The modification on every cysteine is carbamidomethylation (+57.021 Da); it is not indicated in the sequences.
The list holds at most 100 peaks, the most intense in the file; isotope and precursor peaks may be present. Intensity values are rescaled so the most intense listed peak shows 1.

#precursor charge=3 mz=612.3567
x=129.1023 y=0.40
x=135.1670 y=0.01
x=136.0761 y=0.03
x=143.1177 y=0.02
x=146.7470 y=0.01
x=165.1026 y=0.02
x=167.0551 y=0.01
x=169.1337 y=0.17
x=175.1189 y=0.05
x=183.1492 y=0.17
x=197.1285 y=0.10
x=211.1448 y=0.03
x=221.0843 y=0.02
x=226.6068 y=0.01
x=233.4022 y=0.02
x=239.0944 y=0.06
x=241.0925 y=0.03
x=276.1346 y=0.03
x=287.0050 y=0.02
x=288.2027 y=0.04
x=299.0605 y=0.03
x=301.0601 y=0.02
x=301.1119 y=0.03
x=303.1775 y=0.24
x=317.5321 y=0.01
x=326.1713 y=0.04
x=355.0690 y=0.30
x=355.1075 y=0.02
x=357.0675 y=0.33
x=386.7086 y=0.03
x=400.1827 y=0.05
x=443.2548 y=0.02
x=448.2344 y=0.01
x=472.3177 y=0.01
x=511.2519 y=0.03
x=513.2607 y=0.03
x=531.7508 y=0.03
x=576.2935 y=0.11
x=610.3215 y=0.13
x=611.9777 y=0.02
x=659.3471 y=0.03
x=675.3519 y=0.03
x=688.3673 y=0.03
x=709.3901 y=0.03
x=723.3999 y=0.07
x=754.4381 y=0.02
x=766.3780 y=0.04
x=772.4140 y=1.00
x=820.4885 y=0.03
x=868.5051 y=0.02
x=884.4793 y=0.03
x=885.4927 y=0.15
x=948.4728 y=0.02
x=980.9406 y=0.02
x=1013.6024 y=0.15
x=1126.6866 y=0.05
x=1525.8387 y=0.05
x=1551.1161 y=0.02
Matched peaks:
* 772.4140 = y7
* 183.1492 = internal-PI-CO
* 169.1337 = a2
* 1013.6024 = y9
* 885.4927 = y8
* 610.3215 = b6
* 576.2935 = y5
* 197.1285 = b2
* 1525.8387 = y14
* 175.1189 = y1
* 1126.6866 = y10
* 400.1827 = internal-DANV
* 326.1713 = internal-PID
* 511.2519 = internal-PIDAN
* 675.3519 = y6
* 211.1448 = internal-PI
* 386.7086 = y7^2
* 709.3901 = b7
* 868.5051 = y16^2
* 443.2548 = y8^2
* 754.4381 = y14-H2O^2
* 448.2344 = y4
Candidate: VPIDANVIKIPVQAMAR [firm, 99%]
PTMs: none
Calculated mass: 1834.0499 Da
Precursor mass error: -0.9 ppm
Intensity explained: 54%
Bond coverage: 12 of 16
Protein: Uncharacterized protein (NVIE_016080, A0A060HKW4)
Protein positions: 206-222
Measured neutral mass: 1834.048 Da
Order taken from the database: D4-N6, A14-A16

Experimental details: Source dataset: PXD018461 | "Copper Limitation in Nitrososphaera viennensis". The sample is from Nitrososphaera viennensis EN76. Biomass filtered, bead-beating lysis, TRIzol protein extraction, methanol/acetone wash, in-solution Lys-C/trypsin digestion, desalting; 0.5 µg peptides on EASY-Spray C18, label-free DDA HCD on Q Exactive Plus. Experimental condition: strain: EN76; material: cells; treatment: copper limitation (TETA chelator); time: 13 days; extract: TRIzol protein extract. Cleaved with trypsin. Note that the instrument was Q Exactive Plus. The peak lists were processed by MaxQuant, which moves fragments of known charge to their 1+ m/z.